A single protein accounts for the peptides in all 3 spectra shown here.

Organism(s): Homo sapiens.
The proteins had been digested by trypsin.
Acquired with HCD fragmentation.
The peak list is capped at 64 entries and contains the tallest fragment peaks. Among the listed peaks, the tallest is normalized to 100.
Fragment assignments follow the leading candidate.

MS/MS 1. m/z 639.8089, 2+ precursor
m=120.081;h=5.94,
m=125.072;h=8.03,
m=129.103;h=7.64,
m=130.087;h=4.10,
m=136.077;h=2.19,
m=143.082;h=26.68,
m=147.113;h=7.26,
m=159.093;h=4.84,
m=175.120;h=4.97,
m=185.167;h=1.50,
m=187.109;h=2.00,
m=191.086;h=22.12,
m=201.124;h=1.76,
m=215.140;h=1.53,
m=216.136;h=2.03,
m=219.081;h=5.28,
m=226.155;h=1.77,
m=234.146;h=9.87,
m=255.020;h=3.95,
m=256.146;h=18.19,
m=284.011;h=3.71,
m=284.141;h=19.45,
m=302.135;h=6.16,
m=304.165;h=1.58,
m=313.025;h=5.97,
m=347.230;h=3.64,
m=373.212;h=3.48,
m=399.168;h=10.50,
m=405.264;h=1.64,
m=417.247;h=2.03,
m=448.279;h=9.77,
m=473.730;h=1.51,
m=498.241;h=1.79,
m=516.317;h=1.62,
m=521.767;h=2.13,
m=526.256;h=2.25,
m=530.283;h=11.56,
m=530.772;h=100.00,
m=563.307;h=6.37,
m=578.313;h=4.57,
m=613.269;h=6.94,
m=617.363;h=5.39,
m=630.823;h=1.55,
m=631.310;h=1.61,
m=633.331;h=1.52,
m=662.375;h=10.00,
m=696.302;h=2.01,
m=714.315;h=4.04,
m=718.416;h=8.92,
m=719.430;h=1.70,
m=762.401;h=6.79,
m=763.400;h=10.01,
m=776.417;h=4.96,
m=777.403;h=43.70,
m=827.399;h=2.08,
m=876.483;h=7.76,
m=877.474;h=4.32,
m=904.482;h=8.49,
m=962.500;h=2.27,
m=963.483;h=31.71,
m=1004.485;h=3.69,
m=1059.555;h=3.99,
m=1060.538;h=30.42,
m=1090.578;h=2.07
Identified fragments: 147.113 y1 +K, 234.146 y2 +S, 347.230 y3 +L, 448.279 y4 +T, 563.307 y5 +D, 662.375 y6 +V, 777.403 y7 +N(deam), 963.483 y8 +W, 1060.538 y9 +P, 530.772 y9++, 219.081 b2 +SM, 129.103 y1-H2O, 130.087 y1-NH3, 216.136 y2-H2O, 473.730 y8-NH3++, 521.767 y9-H2O++, 191.086 a2, 201.124 internal LS, 215.140 internal TL, 256.146 internal PW-CO, 284.141 internal PW, 399.168 internal PWN(deam), 498.241 internal PWN(deam)V, 613.269 internal PWN(deam)VD, 714.315 internal PWN(deam)VDT, 159.093 imm W
Sequence: SMPWN(deam)VDTLSK
ID confidence: 0.99

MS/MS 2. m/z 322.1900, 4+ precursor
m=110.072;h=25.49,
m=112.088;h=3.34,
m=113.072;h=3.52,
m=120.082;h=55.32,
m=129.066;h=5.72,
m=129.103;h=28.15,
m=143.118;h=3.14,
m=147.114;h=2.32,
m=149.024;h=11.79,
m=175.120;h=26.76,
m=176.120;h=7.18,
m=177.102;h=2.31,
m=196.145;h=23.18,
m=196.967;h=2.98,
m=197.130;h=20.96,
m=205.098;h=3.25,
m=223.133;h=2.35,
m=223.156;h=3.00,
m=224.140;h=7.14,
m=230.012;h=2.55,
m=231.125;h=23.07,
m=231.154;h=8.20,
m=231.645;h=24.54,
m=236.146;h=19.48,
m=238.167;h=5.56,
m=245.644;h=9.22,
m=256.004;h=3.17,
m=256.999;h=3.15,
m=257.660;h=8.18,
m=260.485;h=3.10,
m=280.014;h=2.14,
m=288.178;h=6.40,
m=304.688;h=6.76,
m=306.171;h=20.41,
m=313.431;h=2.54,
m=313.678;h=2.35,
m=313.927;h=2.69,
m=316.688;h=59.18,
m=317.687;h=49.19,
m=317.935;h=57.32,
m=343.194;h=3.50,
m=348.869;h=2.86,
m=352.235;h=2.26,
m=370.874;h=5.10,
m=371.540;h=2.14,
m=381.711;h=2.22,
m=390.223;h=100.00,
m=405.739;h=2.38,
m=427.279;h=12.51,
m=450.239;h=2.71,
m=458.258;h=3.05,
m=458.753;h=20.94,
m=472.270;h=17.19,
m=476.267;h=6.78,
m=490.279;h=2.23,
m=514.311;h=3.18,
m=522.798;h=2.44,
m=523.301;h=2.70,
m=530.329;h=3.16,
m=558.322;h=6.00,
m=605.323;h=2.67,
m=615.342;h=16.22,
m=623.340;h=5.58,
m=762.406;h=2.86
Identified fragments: 175.120 y1 +R, 288.178 y4++ +MLR, 316.688 y5++ +G, 390.223 y6++ +F, 260.485 y6+++, 458.753 y7++ +H, 306.171 y7+++, 522.798 y8++ +K, 348.869 y8+++, 427.279 y3-NH3, 558.322 y4-NH3, 615.342 y5-NH3, 762.406 y6-NH3, 381.711 y6-NH3++, 450.239 y7-NH3++, 224.140 b2-H2O, 352.235 b3-H2O, 490.279 b4-NH3, 245.644 b4-NH3++, 317.687 parent-H2O++++, 317.935 parent-NH3++++, 177.102 internal FG-CO, 205.098 internal FG, 458.258 internal GMLR, 110.072 imm H, 112.088 imm R-NH3, 120.082 imm F, 523.301 y8++ M+1
Sequence: QIKHFGMLRR
ID confidence: 0.99

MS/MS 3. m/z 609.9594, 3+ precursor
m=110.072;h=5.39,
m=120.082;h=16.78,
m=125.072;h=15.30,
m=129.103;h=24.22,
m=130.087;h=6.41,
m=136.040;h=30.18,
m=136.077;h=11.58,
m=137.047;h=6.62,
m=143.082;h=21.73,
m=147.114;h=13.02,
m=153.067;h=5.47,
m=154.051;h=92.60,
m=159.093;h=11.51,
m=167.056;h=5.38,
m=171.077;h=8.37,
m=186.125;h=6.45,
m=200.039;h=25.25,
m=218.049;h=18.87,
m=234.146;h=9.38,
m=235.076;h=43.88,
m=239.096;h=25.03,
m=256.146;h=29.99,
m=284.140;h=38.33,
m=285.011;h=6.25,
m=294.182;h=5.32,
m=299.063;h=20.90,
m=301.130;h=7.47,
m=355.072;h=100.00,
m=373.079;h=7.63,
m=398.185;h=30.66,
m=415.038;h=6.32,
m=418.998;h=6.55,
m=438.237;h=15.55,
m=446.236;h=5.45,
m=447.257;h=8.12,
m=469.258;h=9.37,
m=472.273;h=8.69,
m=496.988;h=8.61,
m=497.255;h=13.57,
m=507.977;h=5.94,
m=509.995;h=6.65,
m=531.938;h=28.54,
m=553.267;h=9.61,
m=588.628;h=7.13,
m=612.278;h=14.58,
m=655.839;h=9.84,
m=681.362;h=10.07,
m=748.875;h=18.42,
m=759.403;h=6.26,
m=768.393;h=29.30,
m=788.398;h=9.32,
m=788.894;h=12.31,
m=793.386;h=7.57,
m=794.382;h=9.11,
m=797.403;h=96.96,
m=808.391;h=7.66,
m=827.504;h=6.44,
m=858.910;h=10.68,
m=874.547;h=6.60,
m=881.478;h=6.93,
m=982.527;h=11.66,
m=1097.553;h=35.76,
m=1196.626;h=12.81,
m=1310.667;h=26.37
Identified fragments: 147.114 y1 +K, 234.146 y2 +S, 438.237 y4 +GF, 553.267 y5 +D, 681.362 y6 +K, 768.393 y7 +S, 881.478 y8 +L, 982.527 y9 +T, 1097.553 y10 +D, 1196.626 y11 +V, 1310.667 y12 +N, 655.839 y12++, 748.875 y13++ +W, 797.403 y14++ +P, 531.938 y14+++, 235.076 b2 +SM(ox), 129.103 y1-H2O, 130.087 y1-NH3, 788.398 y14-H2O++, 788.894 y14-NH3++, 171.077 b2-CH4SO, 588.628 parent-CH4SO+++, 398.185 internal PWN, 497.255 internal PWNV, 612.278 internal PWNVD, 120.082 imm F, 159.093 imm W
Sequence: SM(ox)PWNVDTLSKDGFSK
ID confidence: 0.99

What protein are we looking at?
Hsp90 co-chaperone Cdc37 (CDC37, Q16543).

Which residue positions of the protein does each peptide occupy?
SMPWNVDTLSK (111-121), SMPWNVDTLSKDGFSK (111-126), QIKHFGMLRR (158-167).

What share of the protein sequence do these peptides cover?
Out of 378 residues, 26; that is 7%.